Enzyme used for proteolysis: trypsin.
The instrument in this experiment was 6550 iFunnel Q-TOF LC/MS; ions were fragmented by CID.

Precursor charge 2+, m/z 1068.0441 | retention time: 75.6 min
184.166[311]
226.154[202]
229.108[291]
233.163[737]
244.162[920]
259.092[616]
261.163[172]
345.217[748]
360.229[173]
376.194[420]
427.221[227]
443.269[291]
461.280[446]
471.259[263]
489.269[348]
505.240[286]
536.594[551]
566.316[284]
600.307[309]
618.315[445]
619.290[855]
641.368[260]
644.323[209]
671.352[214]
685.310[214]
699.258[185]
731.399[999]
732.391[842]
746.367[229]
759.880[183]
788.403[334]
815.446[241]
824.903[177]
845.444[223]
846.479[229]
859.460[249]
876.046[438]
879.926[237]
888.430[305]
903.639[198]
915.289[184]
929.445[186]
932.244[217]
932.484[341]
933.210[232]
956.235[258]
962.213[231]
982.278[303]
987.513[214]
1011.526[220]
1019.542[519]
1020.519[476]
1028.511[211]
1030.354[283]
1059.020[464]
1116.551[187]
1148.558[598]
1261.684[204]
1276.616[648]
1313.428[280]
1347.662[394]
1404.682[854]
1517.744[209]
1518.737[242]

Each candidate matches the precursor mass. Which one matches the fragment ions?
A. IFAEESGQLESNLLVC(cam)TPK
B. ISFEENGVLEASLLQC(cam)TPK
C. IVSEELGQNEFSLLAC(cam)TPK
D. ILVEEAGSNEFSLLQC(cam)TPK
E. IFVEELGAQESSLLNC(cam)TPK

Candidate E. The number of matched b and y ions is 4 for A, 5 for B, 4 for C, 5 for D and 21 for E.

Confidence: 0.99
Matched peaks:
y2 244.162
y3 345.217
y4 505.240
y5 619.290
y7 845.444
y8 932.484
y10 1148.558
y11 1276.616
y12 1347.662
y13 1404.682
y14 1517.744
y16++ 888.430
b2 261.163
b3 360.229
b4 489.269
b5 618.315
b6 731.399
b7 788.403
b8 859.460
b9 987.513
b10 1116.551
y2-H2O 226.154
y16-NH3++ 879.926
y17-NH3++ 929.445
b4-H2O 471.259
b5-H2O 600.307
a2 233.163
prec-H2O++ 1059.020
internal EE 259.092
y14 13C 1518.737